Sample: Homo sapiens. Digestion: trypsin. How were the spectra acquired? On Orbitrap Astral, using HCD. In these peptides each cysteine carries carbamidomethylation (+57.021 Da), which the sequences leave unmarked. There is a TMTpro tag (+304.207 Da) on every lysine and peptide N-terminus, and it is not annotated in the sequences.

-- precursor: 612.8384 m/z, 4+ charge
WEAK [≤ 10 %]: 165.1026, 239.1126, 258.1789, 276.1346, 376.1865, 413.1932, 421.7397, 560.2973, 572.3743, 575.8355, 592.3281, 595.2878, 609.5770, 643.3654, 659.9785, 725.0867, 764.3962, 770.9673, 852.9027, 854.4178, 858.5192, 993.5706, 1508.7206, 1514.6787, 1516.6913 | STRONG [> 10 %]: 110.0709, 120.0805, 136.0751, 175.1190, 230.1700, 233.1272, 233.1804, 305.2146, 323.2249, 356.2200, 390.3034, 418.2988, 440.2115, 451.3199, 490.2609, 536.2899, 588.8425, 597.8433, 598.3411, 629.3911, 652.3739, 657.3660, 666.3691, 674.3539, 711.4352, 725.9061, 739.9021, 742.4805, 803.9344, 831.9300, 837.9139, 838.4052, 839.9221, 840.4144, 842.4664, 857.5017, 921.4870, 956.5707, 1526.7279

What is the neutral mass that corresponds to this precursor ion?
Subtract 1.00728 from the m/z and multiply the result by 4: 2447.324 Da.

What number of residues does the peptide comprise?
16 residues long.

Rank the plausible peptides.
* IPGGIDVHTHFQMPYK, 99%

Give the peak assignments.
y1 = 451.3199, y3 = 711.4352, y3++ = 356.2200, y4 = 842.4664, y4++ = 421.7397, b1 = 418.2988, b3 = 572.3743, b4 = 629.3911, b5 = 742.4805, b6 = 857.5017, b7 = 956.5707, b9++ = 597.8433, b10++ = 666.3691, b11++ = 739.9021, b12++ = 803.9344, b12+++ = 536.2899, b9-H2O++ = 588.8425, b10-H2O++ = 657.3660, a1 = 390.3034, internal HT = 239.1126, internal FQ = 276.1346, internal HFQ = 413.1932, internal PGGID = 440.2115, Imm-H = 110.0709, Imm-F = 120.0805, Imm-Y = 136.0751, tag ion = 305.2146, b9++ isotope = 598.3411

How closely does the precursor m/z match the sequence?
The calculated m/z comes out at 612.8393, for an error of -1.5 ppm.

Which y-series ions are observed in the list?
y1, y3 and y4.

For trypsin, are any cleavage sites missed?
Count: 0.